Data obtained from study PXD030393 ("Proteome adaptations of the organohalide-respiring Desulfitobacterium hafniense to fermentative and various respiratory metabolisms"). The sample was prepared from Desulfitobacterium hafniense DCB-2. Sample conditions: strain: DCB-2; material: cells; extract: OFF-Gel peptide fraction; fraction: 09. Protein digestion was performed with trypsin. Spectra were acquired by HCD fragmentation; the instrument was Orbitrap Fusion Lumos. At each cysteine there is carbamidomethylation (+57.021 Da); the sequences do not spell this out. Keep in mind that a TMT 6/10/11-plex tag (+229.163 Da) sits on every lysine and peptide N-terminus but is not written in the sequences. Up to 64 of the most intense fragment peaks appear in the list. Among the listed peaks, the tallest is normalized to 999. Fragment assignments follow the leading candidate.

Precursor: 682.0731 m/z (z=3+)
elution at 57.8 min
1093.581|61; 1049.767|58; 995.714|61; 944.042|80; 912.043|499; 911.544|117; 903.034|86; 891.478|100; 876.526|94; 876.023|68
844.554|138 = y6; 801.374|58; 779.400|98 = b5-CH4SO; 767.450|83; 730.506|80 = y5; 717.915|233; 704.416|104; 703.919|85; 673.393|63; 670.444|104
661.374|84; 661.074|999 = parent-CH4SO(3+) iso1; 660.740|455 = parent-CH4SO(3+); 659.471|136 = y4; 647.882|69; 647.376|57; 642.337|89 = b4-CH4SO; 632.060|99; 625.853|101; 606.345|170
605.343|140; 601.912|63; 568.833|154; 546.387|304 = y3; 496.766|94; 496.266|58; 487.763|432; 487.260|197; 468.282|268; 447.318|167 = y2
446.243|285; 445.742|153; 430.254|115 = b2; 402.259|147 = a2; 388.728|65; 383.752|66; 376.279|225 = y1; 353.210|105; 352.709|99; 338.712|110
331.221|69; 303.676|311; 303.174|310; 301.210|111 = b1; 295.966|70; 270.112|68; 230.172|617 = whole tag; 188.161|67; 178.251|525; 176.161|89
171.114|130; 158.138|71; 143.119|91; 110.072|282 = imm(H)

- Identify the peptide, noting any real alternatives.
  AEM[+15.9949]EHKNAIVAK
Probability: 99%
Alternative assignments: n/a

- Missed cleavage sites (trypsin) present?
  Count: 1. Location: after K6.

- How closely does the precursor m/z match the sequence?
  The expected m/z is 682.0658, making the error +10.7 ppm.

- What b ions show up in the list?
  b1 and b2.